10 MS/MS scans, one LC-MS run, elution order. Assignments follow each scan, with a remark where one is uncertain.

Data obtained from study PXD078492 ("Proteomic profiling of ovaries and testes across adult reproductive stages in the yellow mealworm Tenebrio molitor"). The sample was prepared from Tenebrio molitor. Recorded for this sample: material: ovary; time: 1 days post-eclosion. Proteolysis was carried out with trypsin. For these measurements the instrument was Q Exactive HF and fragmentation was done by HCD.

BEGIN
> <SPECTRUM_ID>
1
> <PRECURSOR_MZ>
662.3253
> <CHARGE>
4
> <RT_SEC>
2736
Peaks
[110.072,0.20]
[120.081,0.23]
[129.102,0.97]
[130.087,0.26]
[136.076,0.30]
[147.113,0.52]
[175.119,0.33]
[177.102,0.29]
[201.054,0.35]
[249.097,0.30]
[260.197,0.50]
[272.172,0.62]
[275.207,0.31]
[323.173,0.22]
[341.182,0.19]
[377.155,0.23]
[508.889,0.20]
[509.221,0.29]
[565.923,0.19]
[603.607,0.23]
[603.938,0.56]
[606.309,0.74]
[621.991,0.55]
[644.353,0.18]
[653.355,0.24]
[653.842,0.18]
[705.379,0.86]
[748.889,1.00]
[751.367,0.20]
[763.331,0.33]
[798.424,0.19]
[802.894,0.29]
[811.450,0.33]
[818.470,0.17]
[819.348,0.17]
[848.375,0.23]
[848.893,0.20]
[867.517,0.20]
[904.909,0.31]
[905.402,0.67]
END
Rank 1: QHGAPQDDERHVGDLGNIVSEDKK with an M+2 precursor - 0.60 or another sequence or form - 0.40
Fragment annotation: y1 +K 147.113, y2 +K 275.207, y5 +SED 606.309, y6 +V 705.379, y7 +I 818.470, y1-H2O 129.102, y1-NH3 130.087, b2-NH3 249.097, b4-NH3 377.155, b14-NH3^2 763.331, b16-NH3^2 848.375, b17-H2O^2 904.909, b17-NH3^2 905.402, imm. H 110.072

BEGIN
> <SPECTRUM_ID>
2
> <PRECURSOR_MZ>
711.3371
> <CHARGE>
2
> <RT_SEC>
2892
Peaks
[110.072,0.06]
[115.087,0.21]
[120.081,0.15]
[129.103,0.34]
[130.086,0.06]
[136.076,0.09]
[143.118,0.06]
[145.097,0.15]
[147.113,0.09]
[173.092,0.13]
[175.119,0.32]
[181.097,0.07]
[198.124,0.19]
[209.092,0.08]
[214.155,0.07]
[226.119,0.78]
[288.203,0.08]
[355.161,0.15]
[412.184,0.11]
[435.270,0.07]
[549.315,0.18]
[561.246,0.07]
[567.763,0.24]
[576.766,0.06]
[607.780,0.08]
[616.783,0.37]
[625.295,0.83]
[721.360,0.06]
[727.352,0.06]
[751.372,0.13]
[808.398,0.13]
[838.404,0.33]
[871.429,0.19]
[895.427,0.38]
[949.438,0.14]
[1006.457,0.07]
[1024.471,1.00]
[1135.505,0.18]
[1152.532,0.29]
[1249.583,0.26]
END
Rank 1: ATPQESSD[+57.0215]NFLR - 0.75 or another sequence or form - 0.25
Fragment annotation: y1 +R 175.119, y2 +L 288.203, y3 +F 435.270, y4 +N 549.315, y5 +D[+57.0215] 721.360, y6 +S 808.398, y7 +S 895.427, y8 +E 1024.471, y9 +Q 1152.532, y9^2 576.766, y10 +P 1249.583, y10^2 625.295, b2 +AT 173.092, y8-H2O 1006.457, y9-NH3 1135.505, y9-H2O^2 567.763, y10-NH3^2 616.783, a2 145.097, internal PQ-CO 198.124, internal PQ 226.119, internal PQE 355.161, imm. F 120.081

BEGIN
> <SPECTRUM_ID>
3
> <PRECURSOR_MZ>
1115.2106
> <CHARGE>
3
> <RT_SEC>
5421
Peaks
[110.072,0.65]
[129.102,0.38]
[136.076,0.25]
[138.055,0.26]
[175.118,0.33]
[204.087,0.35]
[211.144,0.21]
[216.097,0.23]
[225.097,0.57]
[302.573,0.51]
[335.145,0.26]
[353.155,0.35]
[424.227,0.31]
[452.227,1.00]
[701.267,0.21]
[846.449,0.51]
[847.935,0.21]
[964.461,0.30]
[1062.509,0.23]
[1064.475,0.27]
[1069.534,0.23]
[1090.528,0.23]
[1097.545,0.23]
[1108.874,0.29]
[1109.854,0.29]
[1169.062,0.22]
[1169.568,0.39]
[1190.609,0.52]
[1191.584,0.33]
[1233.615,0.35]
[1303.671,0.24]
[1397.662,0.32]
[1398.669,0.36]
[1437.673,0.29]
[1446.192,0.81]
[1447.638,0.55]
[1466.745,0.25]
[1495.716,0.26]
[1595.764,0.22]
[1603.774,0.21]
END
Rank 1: HSQVPDVDKPISINYHDGHLEDSIC[+57.0215]ITPR with an M+1 precursor - 0.90
Source protein: Apolipophorin (GEV33_014302, A0A8J6LD42)
Fragment annotation: y1 +R 175.118, y7 846.449, y9 +ED 1090.528, y12 +GHL 1397.662, y20^2 1169.062, y25^2 1446.192, y26^2 +V 1495.716, b2 +HS 225.097, b3 +Q 353.155, b4 +V 452.227, b12 1303.671, b21^2 1191.584, y25-NH3^2 1437.673, b3-H2O 335.145, b17-H2O^2 964.461, a4 424.227, p-H2O^3 1108.874, internal PI 211.144, internal SQ 216.097, imm. H 110.072, imm. Y 136.076, y20^2 iso1 1169.568, y12 iso1 1398.669

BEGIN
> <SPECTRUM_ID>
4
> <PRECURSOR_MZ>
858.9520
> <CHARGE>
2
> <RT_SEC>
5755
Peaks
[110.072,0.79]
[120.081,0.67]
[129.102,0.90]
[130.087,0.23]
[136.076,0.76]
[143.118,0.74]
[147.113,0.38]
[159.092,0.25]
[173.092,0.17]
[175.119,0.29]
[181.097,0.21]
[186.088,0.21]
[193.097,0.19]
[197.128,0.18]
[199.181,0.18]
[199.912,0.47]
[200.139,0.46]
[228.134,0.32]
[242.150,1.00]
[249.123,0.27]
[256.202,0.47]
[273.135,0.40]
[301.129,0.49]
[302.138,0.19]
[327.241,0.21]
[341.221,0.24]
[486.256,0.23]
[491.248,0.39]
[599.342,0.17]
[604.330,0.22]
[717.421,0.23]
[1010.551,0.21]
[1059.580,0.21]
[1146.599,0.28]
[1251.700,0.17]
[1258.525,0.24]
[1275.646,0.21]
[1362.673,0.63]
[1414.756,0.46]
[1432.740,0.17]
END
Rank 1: AGLISESGD[+57.0215]ILIDQTK - 0.70 or another sequence or form - 0.30
Fragment annotation: y1 +K 147.113, y4 +DQT 491.248, y5 +I 604.330, y10 1146.599, y11 +E 1275.646, y12 +S 1362.673, b3 +AGL 242.150, y1-H2O 129.102, y1-NH3 130.087

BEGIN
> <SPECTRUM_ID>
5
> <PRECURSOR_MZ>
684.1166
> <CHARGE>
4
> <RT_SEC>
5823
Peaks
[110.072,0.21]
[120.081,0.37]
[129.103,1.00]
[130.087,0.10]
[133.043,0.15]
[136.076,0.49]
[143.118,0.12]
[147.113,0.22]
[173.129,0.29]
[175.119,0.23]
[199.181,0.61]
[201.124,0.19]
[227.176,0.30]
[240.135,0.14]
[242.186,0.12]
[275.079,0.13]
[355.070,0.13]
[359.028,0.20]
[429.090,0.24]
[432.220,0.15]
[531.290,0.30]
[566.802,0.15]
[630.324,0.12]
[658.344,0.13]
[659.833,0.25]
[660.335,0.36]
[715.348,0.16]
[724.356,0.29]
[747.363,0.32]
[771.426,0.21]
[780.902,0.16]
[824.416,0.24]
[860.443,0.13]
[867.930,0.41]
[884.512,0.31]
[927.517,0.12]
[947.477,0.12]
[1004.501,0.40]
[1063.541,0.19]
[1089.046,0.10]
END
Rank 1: LLAEKTDLLSSLEGEKGSLSEVQER with an M+2 precursor - 0.99
Source protein: Myosin heavy chain, muscle (GEV33_005107, A0A8J6HQ90)
Fragment annotation: y1 +R 175.119, y3 +QE 432.220, y4 +V 531.290, y5 +E 660.335, y6 +S 747.363, y7 +L 860.443, y8 +S 947.477, y9 +G 1004.501, y10^2 +K 566.802, y12^2 +GE 659.833, y13^2 +E 724.356, y14^2 +L 780.902, y15^2 +S 824.416, y16^2 +S 867.930, y20^2 1089.046, b2 +LL 227.176, b7 771.426, b8 +L 884.512, y13-H2O^2 715.348, a2 199.181, internal LS-CO 173.129, internal LS 201.124

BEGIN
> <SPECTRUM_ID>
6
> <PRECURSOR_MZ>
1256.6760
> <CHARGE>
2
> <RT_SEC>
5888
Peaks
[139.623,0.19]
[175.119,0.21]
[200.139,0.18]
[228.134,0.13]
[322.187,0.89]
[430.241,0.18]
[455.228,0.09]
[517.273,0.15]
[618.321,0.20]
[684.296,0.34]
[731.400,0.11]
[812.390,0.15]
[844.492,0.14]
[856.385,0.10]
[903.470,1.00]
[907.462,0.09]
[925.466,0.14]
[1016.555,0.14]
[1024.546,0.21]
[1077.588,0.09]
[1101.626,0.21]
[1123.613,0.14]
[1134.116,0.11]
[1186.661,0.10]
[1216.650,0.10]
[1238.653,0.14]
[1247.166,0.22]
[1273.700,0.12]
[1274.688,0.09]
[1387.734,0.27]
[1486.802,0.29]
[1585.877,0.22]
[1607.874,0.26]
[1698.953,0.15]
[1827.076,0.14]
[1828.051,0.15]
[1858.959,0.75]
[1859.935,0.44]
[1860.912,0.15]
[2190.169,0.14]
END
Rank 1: KDNPNDKLVVNSGLIPGQIADFR with an M+2 precursor - 0.99
Source protein: Apolipophorin (GEV33_014302, A0A8J6LD42)
Fragment annotation: y1 +R 175.119, y2 +F 322.187, y8 903.470, y9 +I 1016.555, y11 +GL 1186.661, y12 +S 1273.700, y13 +N 1387.734, y14 +V 1486.802, y15 +V 1585.877, y16 +L 1698.953, y21^2 1134.116, b4 455.228, b6 +ND 684.296, b7 +K 812.390, b8 +L 925.466, b9 +V 1024.546, b10 +V 1123.613, b15 1607.874, b8-H2O 907.462, p-NH3^2 1247.166

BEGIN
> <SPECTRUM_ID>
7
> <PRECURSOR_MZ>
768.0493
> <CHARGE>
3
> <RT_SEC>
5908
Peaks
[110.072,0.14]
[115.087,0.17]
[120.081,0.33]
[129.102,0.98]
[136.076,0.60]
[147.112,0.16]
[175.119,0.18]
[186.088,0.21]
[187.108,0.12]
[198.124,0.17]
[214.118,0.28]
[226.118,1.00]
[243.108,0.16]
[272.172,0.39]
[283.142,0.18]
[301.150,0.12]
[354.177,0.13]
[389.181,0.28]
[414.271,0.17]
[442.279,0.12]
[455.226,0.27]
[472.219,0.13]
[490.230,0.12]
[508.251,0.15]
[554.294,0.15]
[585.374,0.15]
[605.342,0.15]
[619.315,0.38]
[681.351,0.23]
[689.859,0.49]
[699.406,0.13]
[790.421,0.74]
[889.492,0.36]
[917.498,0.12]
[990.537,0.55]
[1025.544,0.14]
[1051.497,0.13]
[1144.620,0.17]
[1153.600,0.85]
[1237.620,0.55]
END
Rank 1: DPHVELLYVVDDDQSKWDK with an M+1 precursor - 0.45 or C[+57.0215]LSDRQGSAERTQLTPNVNR - 0.10 or another sequence or form - 0.45
More than one sequence is compatible with the scan.
Fragment annotation for the first candidate: y1 +K 147.112, y1-H2O 129.102, imm. H 110.072, imm. Y 136.076

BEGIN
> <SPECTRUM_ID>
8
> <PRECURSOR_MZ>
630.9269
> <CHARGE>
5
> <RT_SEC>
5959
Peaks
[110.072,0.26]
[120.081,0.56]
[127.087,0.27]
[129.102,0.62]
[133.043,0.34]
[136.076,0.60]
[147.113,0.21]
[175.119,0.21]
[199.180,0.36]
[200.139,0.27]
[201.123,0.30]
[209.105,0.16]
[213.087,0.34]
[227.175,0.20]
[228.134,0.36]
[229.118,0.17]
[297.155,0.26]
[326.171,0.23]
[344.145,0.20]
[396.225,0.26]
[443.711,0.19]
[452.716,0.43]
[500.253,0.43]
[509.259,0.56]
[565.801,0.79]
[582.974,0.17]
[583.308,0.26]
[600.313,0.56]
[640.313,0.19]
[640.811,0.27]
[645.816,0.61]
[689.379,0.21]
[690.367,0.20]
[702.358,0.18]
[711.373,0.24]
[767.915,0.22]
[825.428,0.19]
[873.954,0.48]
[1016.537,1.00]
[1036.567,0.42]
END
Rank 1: HAESVGVHSLLC[+57.0215]LPDLYNKPTNSSELIR with an M+1 precursor - 0.90
Source protein: N-acetylneuraminate lyase (GEV33_004744, A0A8J6LFD9)
Fragment annotation: y1 +R 175.119, y9 1016.537, y12^2 +YNK 711.373, y13^2 +L 767.915, y14^2 +D 825.428, y15^2 +P 873.954, y15^3 582.974, b2 +HA 209.105, b9^2 452.716, b10^2 +L 509.259, b11^2 +L 565.801, b12^2 +C[+57.0215] 645.816, b13^2 +L 702.358, b9-H2O^2 443.711, b10-H2O^2 500.253, internal LL-CO 199.180, internal SL 201.123, internal PD 213.087, internal LL 227.175, internal DL 229.118, internal LPD 326.171, imm. H 110.072, imm. C(cam) 133.043, imm. Y 136.076, y15^3 iso1 583.308

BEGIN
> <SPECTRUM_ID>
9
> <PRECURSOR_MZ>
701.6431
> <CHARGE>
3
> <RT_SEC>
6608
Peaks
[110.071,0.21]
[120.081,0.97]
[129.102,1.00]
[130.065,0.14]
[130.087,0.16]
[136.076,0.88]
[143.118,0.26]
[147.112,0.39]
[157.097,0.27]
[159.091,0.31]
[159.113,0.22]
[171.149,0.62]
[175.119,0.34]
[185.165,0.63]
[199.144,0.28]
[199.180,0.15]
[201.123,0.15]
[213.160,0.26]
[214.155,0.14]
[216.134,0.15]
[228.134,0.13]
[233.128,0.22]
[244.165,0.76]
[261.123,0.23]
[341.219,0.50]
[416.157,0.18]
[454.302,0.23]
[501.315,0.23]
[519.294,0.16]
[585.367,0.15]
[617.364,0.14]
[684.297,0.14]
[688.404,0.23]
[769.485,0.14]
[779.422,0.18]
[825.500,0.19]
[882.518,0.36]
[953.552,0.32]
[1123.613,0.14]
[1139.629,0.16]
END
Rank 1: NDWIC[+57.0215]DC[+57.0215]GPGFIYYPPK with an M+1 precursor - 0.55 or another sequence or form - 0.45
Fragment annotation: y1 +K 147.112, y2 +P 244.165, y3 +P 341.219, b3 +NDW 416.157, y1-H2O 129.102, y1-NH3 130.087, imm. F 120.081, imm. Y 136.076, imm. W 159.091

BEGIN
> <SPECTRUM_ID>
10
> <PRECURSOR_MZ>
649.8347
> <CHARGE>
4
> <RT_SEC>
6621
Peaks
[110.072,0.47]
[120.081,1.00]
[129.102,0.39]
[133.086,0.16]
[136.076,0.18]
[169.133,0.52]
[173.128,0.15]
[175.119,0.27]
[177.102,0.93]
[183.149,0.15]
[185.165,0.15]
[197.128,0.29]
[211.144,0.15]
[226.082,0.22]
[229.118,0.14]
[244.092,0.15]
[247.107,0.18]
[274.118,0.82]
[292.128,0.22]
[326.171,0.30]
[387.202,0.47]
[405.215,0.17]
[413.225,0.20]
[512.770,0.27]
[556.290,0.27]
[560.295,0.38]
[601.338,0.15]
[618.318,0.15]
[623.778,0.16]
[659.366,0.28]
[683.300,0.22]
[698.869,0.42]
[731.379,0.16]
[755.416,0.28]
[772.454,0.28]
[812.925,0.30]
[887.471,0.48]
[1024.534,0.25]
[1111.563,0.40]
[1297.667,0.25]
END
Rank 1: [+57.0215]-FSLPVENQDLVSVSHDIVFHTR - 0.70 or another sequence or form - 0.30
Fragment annotation: y1 +R 175.119, y3 +HT 413.225, y4 +F 560.295, y5 +V 659.366, y6 +I 772.454, y7 +D 887.471, y8 +H 1024.534, y8^2 512.770, y9 +S 1111.563, y9^2 556.290, y11 +SV 1297.667, y12^2 +V 698.869, y13^2 +L 755.416, y14^2 +D 812.925, y19^3 731.379, b2 +[+57.0215]-FS 292.128, b3 +L 405.215, b5 +PV 601.338, b2-H2O 274.118, b3-H2O 387.202, a1 177.102, internal PV-CO 169.133, internal LP-CO 183.149, internal PV 197.128, internal LP 211.144, internal EN-H2O 226.082, internal VE 229.118, internal EN 244.092, internal PVE 326.171, internal PVENQD 683.300, imm. H 110.072, imm. F 120.081